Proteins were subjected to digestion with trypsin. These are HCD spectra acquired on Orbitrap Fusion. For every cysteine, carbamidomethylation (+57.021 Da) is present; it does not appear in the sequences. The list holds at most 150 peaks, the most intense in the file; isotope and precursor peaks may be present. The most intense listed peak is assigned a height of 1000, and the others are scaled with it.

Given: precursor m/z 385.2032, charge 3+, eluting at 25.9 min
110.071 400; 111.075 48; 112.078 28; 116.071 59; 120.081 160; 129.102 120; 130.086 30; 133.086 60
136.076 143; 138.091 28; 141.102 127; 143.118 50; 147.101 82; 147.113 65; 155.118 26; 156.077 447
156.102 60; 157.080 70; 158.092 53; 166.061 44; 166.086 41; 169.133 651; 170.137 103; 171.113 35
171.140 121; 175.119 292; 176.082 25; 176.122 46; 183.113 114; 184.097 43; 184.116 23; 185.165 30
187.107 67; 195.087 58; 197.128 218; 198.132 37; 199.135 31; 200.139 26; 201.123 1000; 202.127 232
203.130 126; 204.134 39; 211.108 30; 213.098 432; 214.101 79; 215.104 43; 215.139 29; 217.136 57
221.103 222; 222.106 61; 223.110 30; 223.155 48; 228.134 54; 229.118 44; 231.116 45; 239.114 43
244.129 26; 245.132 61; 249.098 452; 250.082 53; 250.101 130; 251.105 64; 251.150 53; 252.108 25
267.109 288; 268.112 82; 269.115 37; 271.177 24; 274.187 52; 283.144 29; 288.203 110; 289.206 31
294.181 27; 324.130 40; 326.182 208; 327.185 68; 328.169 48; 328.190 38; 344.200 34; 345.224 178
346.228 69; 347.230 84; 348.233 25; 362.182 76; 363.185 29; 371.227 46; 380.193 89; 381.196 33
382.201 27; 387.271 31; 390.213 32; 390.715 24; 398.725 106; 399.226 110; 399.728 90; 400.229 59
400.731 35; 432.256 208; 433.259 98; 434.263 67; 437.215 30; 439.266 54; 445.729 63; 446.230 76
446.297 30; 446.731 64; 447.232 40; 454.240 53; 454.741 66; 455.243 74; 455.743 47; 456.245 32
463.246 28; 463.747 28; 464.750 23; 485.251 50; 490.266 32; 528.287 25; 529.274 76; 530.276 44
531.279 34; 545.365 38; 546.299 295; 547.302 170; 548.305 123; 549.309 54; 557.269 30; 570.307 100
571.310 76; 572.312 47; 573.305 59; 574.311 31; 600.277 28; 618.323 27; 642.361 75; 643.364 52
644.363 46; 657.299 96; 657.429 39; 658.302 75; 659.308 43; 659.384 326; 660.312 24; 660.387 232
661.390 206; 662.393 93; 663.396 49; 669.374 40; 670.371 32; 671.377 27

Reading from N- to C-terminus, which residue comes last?
Arginine, written R.

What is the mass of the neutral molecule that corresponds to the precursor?
Mass (neutral) 1152.588 Da, computed as (m/z − 1.00728) × 3.

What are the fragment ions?
175.119 = y1 +R | 288.203 = y2 +I | 345.224 = y3 +G | 432.256 = y4 +S | 546.299 = y5 +N | 659.384 = y6 +L | 398.725 = y7^2 +H | 463.246 = y8^2 +E | 229.118 = b2 +DL | 158.092 = y1-NH3 | 271.177 = y2-NH3 | 528.287 = y5-H2O | 529.274 = y5-NH3 | 642.361 = y6-NH3 | 390.213 = y7-NH3^2 | 454.240 = y8-H2O^2 | 211.108 = b2-H2O | 201.123 = a2 | 362.182 = int LEH-H2O | 380.193 = int LEH | 110.071 = imm(H) | 111.075 = imm(H) isotope | 176.122 = y1 isotope | 202.127 = a2 isotope | 289.206 = y2 isotope | 346.228 = y3 isotope | 363.185 = int LEH-H2O isotope | 381.196 = int LEH isotope | 390.715 = y7-NH3^2 isotope | 433.259 = y4 isotope | 463.747 = y8^2 isotope | 530.276 = y5-NH3 isotope | 547.302 = y5 isotope | 548.305 = y5 2nd isotope | 549.309 = y5 3rd isotope | 643.364 = y6-NH3 isotope | 660.387 = y6 isotope

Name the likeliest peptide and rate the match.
{"DLEHLNSGIR": "99%"}